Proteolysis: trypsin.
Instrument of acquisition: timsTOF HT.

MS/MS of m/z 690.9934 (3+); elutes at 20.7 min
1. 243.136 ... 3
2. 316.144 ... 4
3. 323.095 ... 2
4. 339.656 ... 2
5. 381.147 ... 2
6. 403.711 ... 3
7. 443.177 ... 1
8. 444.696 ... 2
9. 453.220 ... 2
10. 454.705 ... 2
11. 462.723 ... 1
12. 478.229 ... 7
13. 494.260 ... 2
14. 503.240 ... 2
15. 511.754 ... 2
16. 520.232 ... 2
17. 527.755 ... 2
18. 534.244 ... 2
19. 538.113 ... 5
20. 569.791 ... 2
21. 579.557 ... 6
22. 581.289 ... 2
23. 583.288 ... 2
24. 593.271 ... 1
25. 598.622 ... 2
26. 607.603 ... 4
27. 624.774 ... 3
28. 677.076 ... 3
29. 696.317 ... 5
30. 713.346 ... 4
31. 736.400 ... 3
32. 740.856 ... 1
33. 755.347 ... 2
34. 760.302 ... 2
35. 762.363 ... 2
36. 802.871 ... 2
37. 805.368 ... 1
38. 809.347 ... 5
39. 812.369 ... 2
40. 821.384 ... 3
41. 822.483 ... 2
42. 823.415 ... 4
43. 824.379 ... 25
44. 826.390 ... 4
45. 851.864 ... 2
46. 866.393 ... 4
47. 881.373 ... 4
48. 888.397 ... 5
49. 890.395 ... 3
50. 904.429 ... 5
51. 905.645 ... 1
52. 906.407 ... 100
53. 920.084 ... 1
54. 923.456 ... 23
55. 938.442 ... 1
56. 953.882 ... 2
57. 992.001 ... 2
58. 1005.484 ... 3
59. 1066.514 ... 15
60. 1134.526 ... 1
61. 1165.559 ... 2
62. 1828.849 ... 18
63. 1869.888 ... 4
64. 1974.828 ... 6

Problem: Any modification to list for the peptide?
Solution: Modifications to report: none.

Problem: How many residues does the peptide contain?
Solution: Number of residues: 19.

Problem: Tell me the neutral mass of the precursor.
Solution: The neutral mass is 2069.958 Da, from (m/z − 1.00728) × 3.

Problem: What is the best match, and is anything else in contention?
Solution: EIPPADLSDQVPDTESETK
Certainty: 0.99

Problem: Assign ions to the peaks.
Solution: 906.407 -> y8, 1828.849 -> y17, 1066.514 -> b10, 888.397 -> y8-18, 809.347 -> y7, 823.415 -> b8, 866.393 -> y16^2, 736.400 -> b7, 1005.484 -> y9, 243.136 -> b2, 624.774 -> y11^2, 503.240 -> y9^2, 444.696 -> y8-18^2, 1165.559 -> b11, 581.289 -> internal-PPADLS, 494.260 -> internal-PPADL, 593.271 -> y5, 443.177 -> internal-PDTE, 938.442 -> b9